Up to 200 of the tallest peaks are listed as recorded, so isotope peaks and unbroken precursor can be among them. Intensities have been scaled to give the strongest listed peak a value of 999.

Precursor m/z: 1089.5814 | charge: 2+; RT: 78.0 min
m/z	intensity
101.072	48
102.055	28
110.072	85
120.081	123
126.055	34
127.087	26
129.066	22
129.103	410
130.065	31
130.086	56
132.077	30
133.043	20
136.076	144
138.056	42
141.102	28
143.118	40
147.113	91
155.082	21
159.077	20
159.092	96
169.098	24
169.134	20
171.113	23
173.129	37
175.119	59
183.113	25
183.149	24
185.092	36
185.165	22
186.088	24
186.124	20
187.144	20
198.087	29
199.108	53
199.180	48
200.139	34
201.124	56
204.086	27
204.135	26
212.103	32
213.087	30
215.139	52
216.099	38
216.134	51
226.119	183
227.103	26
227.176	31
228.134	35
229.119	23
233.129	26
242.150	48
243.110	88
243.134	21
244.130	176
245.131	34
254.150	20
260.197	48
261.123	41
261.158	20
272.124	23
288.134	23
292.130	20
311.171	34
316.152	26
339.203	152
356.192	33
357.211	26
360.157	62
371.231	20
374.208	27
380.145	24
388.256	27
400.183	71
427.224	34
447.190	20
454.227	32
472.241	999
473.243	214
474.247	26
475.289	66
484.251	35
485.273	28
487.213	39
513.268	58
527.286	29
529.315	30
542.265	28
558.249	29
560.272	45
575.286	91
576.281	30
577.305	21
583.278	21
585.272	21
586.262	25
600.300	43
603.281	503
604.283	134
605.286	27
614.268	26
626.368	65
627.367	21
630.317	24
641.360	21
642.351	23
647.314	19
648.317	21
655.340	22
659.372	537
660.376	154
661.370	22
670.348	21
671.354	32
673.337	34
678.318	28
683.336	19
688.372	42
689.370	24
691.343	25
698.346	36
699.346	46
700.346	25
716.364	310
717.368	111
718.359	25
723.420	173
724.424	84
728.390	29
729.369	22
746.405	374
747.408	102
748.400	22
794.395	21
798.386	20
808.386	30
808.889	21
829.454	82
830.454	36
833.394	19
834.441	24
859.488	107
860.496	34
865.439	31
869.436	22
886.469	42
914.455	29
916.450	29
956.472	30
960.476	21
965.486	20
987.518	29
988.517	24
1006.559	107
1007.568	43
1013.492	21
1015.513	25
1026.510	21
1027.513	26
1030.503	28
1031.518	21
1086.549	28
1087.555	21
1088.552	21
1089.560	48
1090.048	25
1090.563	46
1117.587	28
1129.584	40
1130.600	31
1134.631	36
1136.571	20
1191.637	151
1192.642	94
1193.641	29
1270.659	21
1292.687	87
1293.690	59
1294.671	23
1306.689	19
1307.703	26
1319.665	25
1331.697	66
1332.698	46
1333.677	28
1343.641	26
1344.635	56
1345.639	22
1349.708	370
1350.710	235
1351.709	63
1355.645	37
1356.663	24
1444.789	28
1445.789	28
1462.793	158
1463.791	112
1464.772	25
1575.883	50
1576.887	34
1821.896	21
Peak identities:
m/z 101.072: Q immonium
m/z 120.081: F immonium
m/z 129.103: a1+
m/z 130.086: y1-NH3+
m/z 143.118: int. LG-CO
m/z 147.113: y1+
m/z 159.077: int. GT
m/z 171.113: int. LG
m/z 173.129: int. SL-CO
m/z 183.113: int. SL-H2O
m/z 185.092: int. SP
m/z 186.088: int. GQ
m/z 198.087: int. SQ-H2O
m/z 199.180: int. LL-CO
m/z 201.124: int. SL
m/z 216.099: int. SQ
m/z 216.134: a2+
m/z 226.119: b2-H2O+
m/z 227.176: int. LL
m/z 229.119: int. LD
m/z 242.150: int. QI
m/z 244.130: b2+
m/z 245.131: int. ML
m/z 260.197: y2+
m/z 261.158: int. FL
m/z 272.124: int. SPS
m/z 316.152: int. SLD
m/z 339.203: b3-H2O+
m/z 357.211: b3+
m/z 360.157: int. LDM
m/z 371.231: y3-NH3+
m/z 388.256: y3+
m/z 400.183: int. PSSQ
m/z 447.190: int. SLDM
m/z 454.227: b4-H2O+
m/z 472.241: b4+
m/z 473.243: int. LDML
m/z 474.247: int. LDML M+1
m/z 475.289: y4+
m/z 513.268: int. PSSQI
m/z 575.286: a5+
m/z 585.272: b5-H2O+
m/z 603.281: b5+
m/z 604.283: b5+ M+1
m/z 605.286: b5+ M+2
m/z 641.360: y6-H2O+
m/z 642.351: y6-NH3+
m/z 659.372: y6+
m/z 660.376: y6+ M+1
m/z 688.372: a6+
m/z 689.370: a6+ M+1
m/z 716.364: b6+
m/z 717.368: b6+ M+1
m/z 728.390: y7-H2O+
m/z 746.405: y7+
m/z 747.408: y7+ M+1
m/z 829.454: b7+
m/z 830.454: b7+ M+1
m/z 859.488: y8+
m/z 860.496: y8+ M+1
m/z 886.469: b8+
m/z 987.518: b9+
m/z 988.517: b9+ M+1
m/z 1006.559: y9+
m/z 1007.568: y9+ M+1
m/z 1117.587: y10-NH3+
m/z 1191.637: y11+
m/z 1192.642: y11+ M+1
m/z 1193.641: y11+ M+2
m/z 1292.687: y12+
m/z 1293.690: y12+ M+1
m/z 1319.665: b12+
m/z 1331.697: y13-H2O+
m/z 1332.698: y13-H2O+ M+1
m/z 1349.708: y13+
m/z 1350.710: y13+ M+1
m/z 1351.709: y13+ M+2
m/z 1444.789: y14-H2O+
m/z 1445.789: y14-H2O+ M+1
m/z 1462.793: y14+
m/z 1463.791: y14+ M+1
m/z 1575.883: y15+
m/z 1576.887: y15+ M+1
Assignment: (+57.02)-VSLDMLLGTGQFLSPSSQIK
Reliability: 70%

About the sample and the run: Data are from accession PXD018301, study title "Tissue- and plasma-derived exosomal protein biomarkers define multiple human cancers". The study's record names Homo sapiens and Mus musculus. Sample conditions: strain: 4T1 (breast cancer cell line); material: exosomes from cell culture supernatant; extract: sequential ultracentrifugation, tryptic digest. The digest was prepared with trypsin. Ion dissociation was performed by HCD.